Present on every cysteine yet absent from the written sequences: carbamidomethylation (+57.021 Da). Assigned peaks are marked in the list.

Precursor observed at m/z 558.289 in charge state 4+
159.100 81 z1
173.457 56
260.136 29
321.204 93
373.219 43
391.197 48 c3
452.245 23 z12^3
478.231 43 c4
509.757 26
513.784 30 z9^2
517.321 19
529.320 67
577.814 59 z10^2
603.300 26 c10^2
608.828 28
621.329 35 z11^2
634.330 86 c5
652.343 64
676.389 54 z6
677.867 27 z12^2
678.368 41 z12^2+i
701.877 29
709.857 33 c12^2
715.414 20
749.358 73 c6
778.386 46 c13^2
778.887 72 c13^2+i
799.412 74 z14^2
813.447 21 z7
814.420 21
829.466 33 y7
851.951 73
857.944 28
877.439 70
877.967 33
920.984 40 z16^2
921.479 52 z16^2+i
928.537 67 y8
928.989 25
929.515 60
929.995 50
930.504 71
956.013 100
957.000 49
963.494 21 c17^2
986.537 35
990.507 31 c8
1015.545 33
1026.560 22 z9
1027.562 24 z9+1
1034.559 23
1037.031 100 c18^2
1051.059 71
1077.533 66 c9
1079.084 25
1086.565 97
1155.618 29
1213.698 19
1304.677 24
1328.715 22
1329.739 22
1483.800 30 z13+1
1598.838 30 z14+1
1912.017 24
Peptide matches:
1) EPFSRDQLSQNVHALVSFR (confident, 99%)
PTMs: none; Theoretical neutral mass: 2229.1291 Da; From protein: SH2 domain-containing protein 5 (Sh2d5, Q8JZW5); Protein's organism: Mus musculus

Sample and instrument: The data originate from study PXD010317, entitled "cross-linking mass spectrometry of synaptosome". Species sampled: Mus musculus. The sample was digested using trypsin. For these measurements the instrument was LTQ Orbitrap Elite and fragmentation was done by ETD.